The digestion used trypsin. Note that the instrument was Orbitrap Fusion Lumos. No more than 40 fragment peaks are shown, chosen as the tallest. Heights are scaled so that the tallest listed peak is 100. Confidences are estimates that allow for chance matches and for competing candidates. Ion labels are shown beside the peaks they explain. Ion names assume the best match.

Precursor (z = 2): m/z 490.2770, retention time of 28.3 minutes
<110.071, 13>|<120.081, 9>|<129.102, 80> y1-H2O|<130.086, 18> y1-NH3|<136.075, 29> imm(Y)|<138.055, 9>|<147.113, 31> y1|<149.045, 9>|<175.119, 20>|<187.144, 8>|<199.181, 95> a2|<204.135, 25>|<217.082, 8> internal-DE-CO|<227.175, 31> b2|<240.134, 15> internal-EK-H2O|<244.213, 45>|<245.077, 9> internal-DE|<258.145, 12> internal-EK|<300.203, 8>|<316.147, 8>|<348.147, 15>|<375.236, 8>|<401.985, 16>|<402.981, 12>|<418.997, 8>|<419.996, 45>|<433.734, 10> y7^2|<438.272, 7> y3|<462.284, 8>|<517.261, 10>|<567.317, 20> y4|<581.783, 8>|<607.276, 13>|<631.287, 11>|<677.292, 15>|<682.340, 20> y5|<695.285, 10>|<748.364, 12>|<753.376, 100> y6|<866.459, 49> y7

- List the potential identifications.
  ILADEKYK, probability 99%

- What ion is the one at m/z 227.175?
  At m/z 227.175: b2, corresponding to the first 2 residues (IL), charge 1+.

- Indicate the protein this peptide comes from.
  60S ribosomal protein L13, putative (EHI_017700, C4M3F3), residues 186 to 193; it is shared, with other genes numbering 1.